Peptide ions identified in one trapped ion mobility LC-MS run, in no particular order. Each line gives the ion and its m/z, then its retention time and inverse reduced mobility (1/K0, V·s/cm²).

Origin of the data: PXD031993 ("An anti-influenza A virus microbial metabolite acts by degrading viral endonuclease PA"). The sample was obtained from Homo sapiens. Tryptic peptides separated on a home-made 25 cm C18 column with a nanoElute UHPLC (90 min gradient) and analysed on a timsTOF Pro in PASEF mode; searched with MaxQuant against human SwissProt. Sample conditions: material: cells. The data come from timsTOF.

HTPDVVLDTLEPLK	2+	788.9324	55.9	1.063
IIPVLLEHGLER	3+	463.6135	56.0	0.814
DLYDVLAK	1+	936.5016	34.1	1.137
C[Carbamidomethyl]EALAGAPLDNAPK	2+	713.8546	32.4	1.002
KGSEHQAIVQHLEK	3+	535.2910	8.1	0.840
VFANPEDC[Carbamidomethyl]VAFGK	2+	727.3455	44.0	1.012
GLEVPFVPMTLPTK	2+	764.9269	80.4	1.035
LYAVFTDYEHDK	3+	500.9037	42.2	0.807
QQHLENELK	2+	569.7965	9.6	0.937
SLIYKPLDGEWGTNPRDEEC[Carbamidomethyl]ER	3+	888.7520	43.2	1.098
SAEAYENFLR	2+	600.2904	44.3	0.917
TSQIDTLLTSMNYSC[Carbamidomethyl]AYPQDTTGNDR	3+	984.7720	68.4	1.037
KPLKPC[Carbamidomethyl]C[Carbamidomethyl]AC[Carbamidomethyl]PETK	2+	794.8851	7.3	1.051
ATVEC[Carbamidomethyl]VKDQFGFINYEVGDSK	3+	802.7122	56.7	0.945
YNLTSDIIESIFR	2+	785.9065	87.7	1.044
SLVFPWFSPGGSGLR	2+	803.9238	84.0	1.029
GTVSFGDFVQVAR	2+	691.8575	61.2	0.991
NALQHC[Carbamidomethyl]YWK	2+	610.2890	20.2	0.930
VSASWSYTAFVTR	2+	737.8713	58.7	1.019
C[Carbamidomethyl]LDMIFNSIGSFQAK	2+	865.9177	78.4	1.110
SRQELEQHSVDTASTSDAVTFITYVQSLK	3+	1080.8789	72.9	1.124
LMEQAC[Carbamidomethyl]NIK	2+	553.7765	17.5	0.886
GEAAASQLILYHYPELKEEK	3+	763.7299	47.8	0.999
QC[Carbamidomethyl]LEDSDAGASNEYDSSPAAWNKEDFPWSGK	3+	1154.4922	58.0	1.068
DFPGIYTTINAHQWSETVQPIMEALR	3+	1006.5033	86.3	1.084
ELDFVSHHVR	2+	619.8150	21.9	0.943
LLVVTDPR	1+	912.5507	32.9	1.157
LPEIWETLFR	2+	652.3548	84.9	0.946
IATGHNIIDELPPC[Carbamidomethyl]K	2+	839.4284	40.8	1.094
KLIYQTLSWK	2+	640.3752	45.0	0.947
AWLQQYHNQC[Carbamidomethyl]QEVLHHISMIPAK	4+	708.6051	53.3	0.999
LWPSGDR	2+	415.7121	22.7	0.778
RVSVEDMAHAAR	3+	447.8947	16.1	0.795
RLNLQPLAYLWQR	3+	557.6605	73.0	0.853
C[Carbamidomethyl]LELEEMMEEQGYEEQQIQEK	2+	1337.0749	65.1	1.326
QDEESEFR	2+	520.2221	11.8	0.856
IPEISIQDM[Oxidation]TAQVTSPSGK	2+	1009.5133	46.4	1.180
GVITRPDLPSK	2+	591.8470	22.7	0.930
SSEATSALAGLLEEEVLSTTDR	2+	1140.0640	85.9	1.274
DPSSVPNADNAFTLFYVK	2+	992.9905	79.2	1.180